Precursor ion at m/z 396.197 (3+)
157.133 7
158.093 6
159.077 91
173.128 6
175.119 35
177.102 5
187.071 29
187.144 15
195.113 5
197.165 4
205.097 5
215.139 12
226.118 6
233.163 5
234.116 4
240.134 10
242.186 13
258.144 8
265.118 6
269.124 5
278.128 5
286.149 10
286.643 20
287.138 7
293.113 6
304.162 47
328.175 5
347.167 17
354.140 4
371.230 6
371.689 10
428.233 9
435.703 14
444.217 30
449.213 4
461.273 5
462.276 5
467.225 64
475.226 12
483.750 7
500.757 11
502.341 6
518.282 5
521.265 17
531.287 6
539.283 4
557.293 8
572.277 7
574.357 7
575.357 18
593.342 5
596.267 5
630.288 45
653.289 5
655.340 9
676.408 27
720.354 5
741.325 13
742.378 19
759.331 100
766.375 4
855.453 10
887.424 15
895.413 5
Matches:
- DALKEYYER (0.99)
PTMs: none | Chemical formula: C53H79N13O18 | Calculated monoisotopic mass: 1185.5666 Da | Share of listed intensity explained: 63% | Cleavages seen: 7 of 8 | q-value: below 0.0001 | Source protein: DNA-directed RNA polymerase subunit beta' (rpoC, O67763) | Protein positions: 306-314 | Taxon: Aquifex aeolicus | Measured neutral mass: 1185.569 Da | Residues the ladder does not order: D1-A2
Annotated peaks:
ion	m/z
y(1) +R	175.119
y(2) +E	304.162
y(3) +Y	467.225
y(3) 2+	234.116
y(4) +Y	630.288
y(5) +E	759.331
y(6) +K	887.424
y(6) 2+	444.217
y(7) 2+ +L	500.757
b(2) +DA	187.071
b(5) +LKE	557.293
b(6) +Y	720.354
y(1)-NH3	158.093
y(2)-H2O	286.149
y(2)-NH3	287.138
y(3)-H2O	449.213
y(5)-H2O	741.325
y(6)-NH3 2+	435.703
b(5)-H2O	539.283
a(2)	159.077
internal KE-H2O	240.134
internal KE	258.144
internal EY-CO	265.118
internal EY	293.113
internal LKE	371.230
Probable co-eluting peptide: KLIFNPQGDR, charge 3, m/z 396.56; its peaks: b(2) 242.186, y(3) 347.167, y(4) 475.226, b(4) 502.341, y(5) 572.277

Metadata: The origin of the sample is Aquifex aeolicus. Sample conditions: strain: VF5; material: cells; medium: SME mineral medium with H2/CO2 and thiosulfate; time: late exponential phase; extract: soluble fraction. Digestion enzyme: trypsin. Recorded with HCD fragmentation (instrument: Q Exactive).